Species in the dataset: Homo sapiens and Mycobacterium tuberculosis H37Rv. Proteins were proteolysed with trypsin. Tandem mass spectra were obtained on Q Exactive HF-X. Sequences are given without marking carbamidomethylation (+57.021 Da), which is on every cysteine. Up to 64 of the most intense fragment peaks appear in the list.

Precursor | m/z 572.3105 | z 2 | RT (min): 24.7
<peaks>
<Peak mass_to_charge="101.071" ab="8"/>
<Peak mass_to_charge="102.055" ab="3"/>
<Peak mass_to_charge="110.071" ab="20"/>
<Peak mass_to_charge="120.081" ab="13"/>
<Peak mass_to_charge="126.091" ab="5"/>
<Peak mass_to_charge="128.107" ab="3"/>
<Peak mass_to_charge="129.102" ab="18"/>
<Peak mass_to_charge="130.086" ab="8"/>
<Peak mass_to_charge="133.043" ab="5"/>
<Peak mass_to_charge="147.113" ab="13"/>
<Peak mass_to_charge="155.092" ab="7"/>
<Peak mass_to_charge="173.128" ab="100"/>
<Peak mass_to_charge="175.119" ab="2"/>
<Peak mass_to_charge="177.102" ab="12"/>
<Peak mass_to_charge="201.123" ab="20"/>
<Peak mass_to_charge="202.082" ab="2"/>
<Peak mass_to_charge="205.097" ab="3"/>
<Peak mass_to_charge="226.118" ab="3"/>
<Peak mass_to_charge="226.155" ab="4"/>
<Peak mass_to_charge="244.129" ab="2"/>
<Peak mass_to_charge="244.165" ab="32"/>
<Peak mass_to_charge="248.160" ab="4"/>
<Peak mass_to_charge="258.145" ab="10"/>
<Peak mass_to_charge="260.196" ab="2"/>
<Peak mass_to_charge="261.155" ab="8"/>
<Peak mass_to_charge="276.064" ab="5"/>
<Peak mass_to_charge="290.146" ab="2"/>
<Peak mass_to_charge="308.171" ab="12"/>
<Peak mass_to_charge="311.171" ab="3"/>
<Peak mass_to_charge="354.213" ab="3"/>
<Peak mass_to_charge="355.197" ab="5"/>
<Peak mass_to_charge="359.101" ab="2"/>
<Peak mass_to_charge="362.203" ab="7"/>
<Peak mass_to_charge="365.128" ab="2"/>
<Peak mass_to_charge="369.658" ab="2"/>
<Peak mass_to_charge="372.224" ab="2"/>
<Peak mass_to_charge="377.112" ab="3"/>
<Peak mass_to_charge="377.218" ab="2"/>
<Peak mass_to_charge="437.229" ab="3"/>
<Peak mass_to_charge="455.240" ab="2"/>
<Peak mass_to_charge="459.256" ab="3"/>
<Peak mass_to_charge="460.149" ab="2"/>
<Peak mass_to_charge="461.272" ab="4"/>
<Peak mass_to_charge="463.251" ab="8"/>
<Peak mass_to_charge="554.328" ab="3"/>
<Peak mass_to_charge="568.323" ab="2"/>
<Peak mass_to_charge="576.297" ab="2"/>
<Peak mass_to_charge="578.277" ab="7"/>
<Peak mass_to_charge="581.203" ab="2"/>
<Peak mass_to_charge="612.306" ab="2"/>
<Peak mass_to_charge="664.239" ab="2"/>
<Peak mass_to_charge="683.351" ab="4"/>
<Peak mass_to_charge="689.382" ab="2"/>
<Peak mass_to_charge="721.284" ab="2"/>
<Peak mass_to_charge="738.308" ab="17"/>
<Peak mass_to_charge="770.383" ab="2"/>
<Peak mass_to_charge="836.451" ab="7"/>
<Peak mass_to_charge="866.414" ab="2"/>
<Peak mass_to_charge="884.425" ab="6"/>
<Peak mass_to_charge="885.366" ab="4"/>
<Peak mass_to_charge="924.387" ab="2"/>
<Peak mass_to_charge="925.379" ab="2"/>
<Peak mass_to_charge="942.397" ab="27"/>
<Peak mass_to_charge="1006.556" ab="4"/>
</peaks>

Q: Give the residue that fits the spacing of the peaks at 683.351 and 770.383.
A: The gap comes to 87.032. The residue that fits is serine (S), residue mass 87.032.

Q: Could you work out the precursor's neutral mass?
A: Result 1142.606 Da; calc: (m/z − 1.00728) × 2.

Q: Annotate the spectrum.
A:
mz,ion
147.113,y1
260.196,y2
461.272,y4
576.297,y5
689.382,y6
836.451,y7
1006.556,y8
308.171,b2
455.240,b3
568.323,b4
683.351,b5
770.383,b6
884.425,b7
129.102,y1-H2O
130.086,y1-NH3
437.229,b3-H2O
866.414,b7-H2O
110.071,H immonium
120.081,F immonium
126.091,K(ac)-NH3 immonium

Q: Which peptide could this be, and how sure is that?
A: HK(ac)FLDSNIK, fairly confident

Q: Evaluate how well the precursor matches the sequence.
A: theoretical_mz=572.3115; error=-1.7 ppm.

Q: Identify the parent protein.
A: Apolipoprotein B-100 (APOB, P04114, Homo sapiens), residues 1428 to 1436.

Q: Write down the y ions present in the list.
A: y1, y2, y4, y5, y6, y7 and y8.

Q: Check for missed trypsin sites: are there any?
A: The peptide contains none.